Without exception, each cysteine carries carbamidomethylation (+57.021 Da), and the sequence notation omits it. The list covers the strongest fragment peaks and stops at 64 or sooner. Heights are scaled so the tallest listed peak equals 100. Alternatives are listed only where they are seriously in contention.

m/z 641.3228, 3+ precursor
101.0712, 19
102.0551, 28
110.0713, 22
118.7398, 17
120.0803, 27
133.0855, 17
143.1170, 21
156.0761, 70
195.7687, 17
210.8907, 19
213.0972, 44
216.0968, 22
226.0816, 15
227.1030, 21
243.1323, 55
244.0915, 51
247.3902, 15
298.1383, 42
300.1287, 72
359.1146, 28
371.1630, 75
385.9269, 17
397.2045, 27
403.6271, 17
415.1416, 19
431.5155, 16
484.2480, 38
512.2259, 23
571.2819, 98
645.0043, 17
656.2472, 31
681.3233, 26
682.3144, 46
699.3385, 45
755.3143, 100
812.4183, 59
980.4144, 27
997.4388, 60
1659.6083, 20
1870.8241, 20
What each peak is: y1 +H = 156.0761, y2 +G = 213.0972, y3 +S = 300.1287, y4 +A = 371.1630, y5 +I = 484.2480, y6 +S = 571.2819, y7 +Q = 699.3385, y8 +I = 812.4183, b2 +NE = 244.0915, b3 +D = 359.1146, b6 +PEA = 656.2472, b7 +V = 755.3143, b9 +LE = 997.4388, y7-H2O = 681.3233, y7-NH3 = 682.3144, b2-H2O = 226.0816, b9-NH3 = 980.4144, a2 = 216.0968, internal-PE = 227.1030, internal-LE = 243.1323, internal-PEA = 298.1383, internal-PEAV = 397.2045, Q immonium = 101.0712, E immonium = 102.0551, H immonium = 110.0713
Sequence: NEDPEAVLEIIQSIASGH
ID confidence: confident
Competing matches: nothing close
Molecular formula: C82H132N22O31
Calculated mass: 1920.9429 Da
Error: +1.9 ppm
Cleavages seen: 13 of 17
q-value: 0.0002
From protein: BTB domain-containing protein (AXG93_1409s1130, A0A176WKS0)
Protein positions: 267-284
Precursor neutral mass: 1920.947 Da
Order taken from the database: N1-E2, P4-A6, L8-E9

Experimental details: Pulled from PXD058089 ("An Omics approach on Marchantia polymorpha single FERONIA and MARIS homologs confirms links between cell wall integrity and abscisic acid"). organism=Marchantia polymorpha. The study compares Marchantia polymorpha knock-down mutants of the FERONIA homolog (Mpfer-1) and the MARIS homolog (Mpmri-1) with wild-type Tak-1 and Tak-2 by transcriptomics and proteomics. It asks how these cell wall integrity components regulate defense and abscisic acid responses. Digestion enzyme: trypsin. Acquisition details: instrument Q Exactive Plus, fragmentation HCD.